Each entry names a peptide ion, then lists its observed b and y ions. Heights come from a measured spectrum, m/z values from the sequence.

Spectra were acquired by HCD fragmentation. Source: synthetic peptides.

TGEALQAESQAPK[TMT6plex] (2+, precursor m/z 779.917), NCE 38
159.076 [8.0] b2
288.119 [17.0] b3
359.156 [22.0] b4
376.276 [16.0] y1
472.240 [6.0] b5
473.328 [100.0] y2
544.366 [25.0] y3
600.299 [2.0] b6
671.336 [2.0] b7
672.424 [6.0] y4
759.456 [20.0] y5
888.499 [14.0] y6
959.536 [17.0] y7
1087.594 [7.0] y8
1200.679 [1.0] y9

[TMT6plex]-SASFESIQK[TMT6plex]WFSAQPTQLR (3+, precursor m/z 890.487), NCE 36
175.119 [73.3] y1
288.203 [11.7] y2
317.202 [38.3] b1
388.239 [26.7] b2
416.262 [10.0] y3
475.271 [35.0] b3
517.309 [5.0] y4
614.362 [75.0] y5
622.340 [21.7] b4
718.911 [100.0] b9²⁺
742.421 [21.7] y6
751.382 [51.7] b5
795.951 [26.7] y11²⁺
811.951 [55.0] b10²⁺
813.458 [30.0] y7
838.414 [51.7] b6
859.981 [26.7] y12²⁺
885.485 [70.0] b11²⁺
900.490 [66.7] y8
916.523 [11.7] y13²⁺
929.001 [33.3] b12²⁺
951.498 [31.7] b7
960.039 [28.3] y14²⁺
964.520 [33.3] b13²⁺
1024.560 [13.3] y15²⁺
1028.549 [85.0] b14²⁺
1047.558 [75.0] y9
1079.557 [28.3] b8
1098.094 [10.0] y16²⁺
1127.599 [8.3] b16²⁺
1141.610 [21.7] y17²⁺
1177.129 [21.7] y18²⁺
1191.628 [10.0] b17²⁺
1233.637 [70.0] y10
1248.170 [38.3] b18²⁺
1436.815 [5.0] b9
1590.895 [11.7] y11
1718.954 [5.0] y12

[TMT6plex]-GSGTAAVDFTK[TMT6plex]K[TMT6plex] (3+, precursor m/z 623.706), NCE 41
287.192 [22.0] b1
367.270 [9.0] y2²⁺
374.224 [16.0] b2
376.276 [73.0] y1
417.794 [10.0] y3²⁺
431.245 [14.0] b3
491.328 [93.0] y4²⁺
532.293 [43.0] b4
548.842 [12.0] y5²⁺
598.376 [11.0] y6²⁺
603.330 [59.0] b5
633.895 [9.0] y7²⁺
669.413 [11.0] y8²⁺
674.367 [62.0] b6
719.937 [5.0] y9²⁺
733.534 [14.0] y2
747.422 [5.0] b11²⁺
773.435 [32.0] b7
791.964 [6.0] y11²⁺
888.462 [100.0] b8
981.650 [17.0] y4
1035.531 [13.0] b9
1096.677 [29.0] y5
1136.578 [10.0] b10
1195.745 [8.0] y6
1266.782 [11.0] y7